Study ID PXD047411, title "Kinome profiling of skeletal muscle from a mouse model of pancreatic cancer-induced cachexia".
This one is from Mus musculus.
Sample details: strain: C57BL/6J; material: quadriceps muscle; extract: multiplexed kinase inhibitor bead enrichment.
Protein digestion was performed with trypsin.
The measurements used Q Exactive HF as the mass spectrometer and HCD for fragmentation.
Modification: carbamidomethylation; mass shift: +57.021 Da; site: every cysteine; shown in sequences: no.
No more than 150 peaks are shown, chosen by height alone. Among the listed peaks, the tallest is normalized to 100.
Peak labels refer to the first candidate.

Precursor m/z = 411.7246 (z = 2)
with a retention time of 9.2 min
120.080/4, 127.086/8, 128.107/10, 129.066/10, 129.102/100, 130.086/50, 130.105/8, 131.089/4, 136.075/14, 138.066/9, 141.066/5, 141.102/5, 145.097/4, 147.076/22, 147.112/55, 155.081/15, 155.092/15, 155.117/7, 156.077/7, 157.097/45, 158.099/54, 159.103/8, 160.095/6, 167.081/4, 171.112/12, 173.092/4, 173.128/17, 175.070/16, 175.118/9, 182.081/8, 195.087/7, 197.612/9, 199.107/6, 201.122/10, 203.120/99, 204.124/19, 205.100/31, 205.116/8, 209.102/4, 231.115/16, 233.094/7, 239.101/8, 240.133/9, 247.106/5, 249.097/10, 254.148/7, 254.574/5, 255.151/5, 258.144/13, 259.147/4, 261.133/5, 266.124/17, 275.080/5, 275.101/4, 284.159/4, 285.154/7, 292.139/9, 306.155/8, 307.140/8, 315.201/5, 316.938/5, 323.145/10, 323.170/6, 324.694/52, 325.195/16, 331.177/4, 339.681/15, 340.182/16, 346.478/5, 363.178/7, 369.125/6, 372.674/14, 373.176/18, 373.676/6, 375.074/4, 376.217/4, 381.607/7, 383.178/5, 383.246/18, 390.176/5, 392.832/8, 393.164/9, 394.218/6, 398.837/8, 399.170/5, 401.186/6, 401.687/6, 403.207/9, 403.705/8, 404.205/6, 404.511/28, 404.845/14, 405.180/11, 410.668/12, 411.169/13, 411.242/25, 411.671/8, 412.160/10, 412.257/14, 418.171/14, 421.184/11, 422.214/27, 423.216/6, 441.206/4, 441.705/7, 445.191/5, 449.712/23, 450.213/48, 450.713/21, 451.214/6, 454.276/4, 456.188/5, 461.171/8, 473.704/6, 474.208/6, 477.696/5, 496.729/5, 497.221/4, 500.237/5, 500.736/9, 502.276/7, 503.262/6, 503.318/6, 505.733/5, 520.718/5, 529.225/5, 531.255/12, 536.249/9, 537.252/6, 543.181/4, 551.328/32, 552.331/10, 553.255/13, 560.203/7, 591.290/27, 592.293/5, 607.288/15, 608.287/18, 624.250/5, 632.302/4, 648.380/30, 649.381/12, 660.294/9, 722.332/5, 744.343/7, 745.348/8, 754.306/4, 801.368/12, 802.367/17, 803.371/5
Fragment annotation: 129.10 (y1-H2O); 130.09 (y1-NH3); 130.11 (y1-H2O M+1); 131.09 (y1-NH3 M+1); 147.08 (a2); 147.11 (y1); 175.07 (b2); 324.69 (y6++); 325.20 (y6++ M+1); 454.28 (y4); 551.33 (y5); 552.33 (y5 M+1); 648.38 (y6); 649.38 (y6 M+1)
Candidates:
- SSPPAHVK [95%]
Modifications: none
Molecular formula: C36H59N11O11
Theoretical neutral mass: 821.4396 Da
Error: -6.0 ppm
Share of listed intensity explained: 22%
Cleavages seen: 4 of 7
Protein: Titin (Ttn, A2ASS6)
Protein positions: 33932-33939
Taxon: Mus musculus
Precursor neutral mass: 821.435 Da
Termini: one end was not made by the enzyme
Residues whose order the peaks leave open: A5-V7